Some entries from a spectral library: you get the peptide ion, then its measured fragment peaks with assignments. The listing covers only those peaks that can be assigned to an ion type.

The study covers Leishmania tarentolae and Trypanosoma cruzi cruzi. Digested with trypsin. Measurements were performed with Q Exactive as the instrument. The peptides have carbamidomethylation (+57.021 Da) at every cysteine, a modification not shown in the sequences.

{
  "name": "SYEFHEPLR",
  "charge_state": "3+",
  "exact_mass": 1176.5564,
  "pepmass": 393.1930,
  "mass_to_charge": [84.045, 86.097, 102.055, 110.071, 120.081, 136.076, 158.092, 175.118, 223.108, 251.102, 267.110, 326.182, 368.228, 385.256, 396.165, 399.716, 414.175, 455.233, 464.237, 496.288, 514.300, 651.355, 798.424],
  "intensity": [6, 15, 6, 45, 9, 59, 7, 21, 100, 6, 12, 53, 6, 63, 17, 16, 17, 25, 9, 6, 32, 21, 9],
  "ann": ["immonium E-18", "immonium L/I", "immonium E", "immonium H", "immonium F", "immonium Y", "y1-17", "y1", "a2", "b2", "internal HE", "y5^2", "y3-17", "y3", "internal EFH-18", "y6^2", "internal EFH", "y7-18^2", "y7^2", "y4-18", "y4", "y5", "y6"]
}
Match probability: 99%